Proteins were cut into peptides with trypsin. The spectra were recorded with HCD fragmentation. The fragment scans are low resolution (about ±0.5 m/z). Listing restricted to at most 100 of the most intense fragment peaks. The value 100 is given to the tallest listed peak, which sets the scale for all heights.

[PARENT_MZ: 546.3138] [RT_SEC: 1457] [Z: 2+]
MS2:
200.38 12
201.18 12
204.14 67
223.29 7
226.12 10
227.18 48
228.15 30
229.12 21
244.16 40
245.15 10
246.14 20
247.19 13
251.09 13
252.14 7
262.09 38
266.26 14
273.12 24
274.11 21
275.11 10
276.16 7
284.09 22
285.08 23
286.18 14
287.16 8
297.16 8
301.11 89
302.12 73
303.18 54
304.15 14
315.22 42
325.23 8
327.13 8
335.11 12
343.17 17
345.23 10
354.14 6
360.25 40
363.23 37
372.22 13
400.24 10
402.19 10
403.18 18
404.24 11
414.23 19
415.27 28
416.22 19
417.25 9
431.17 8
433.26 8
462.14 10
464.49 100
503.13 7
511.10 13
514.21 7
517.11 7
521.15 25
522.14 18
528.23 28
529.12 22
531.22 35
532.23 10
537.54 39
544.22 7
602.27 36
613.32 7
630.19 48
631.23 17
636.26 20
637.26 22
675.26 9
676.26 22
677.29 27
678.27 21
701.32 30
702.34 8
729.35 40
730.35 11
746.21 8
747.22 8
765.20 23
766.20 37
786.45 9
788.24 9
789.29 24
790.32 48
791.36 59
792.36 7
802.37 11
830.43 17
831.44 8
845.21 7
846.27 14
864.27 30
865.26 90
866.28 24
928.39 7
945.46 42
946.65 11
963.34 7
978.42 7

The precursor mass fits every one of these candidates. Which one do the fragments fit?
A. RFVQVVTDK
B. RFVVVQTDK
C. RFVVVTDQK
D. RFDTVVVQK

Answer: A (RFVQVVTDK). Count the b and y ions that match: 15 for A, 13 for B, 10 for C and 5 for D.

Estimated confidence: almost certain, 99%
Interpreted peaks: 262.09: y_2, 363.23: y_3, 462.14: y_4, 304.15: b_2, 403.18: b_3, 531.22: b_4, 630.19: b_5, 729.35: b_6, 830.43: b_7, 945.46: b_8, 544.22: y_5-NH3, 514.21: b_4-NH3, 613.32: b_5-NH3, 928.39: b_8-NH3, 537.54: parent-H2O++, 532.23: b_4 M+1, 631.23: b_5 M+1, 730.35: b_6 M+1, 831.44: b_7 M+1, 946.65: b_8 M+1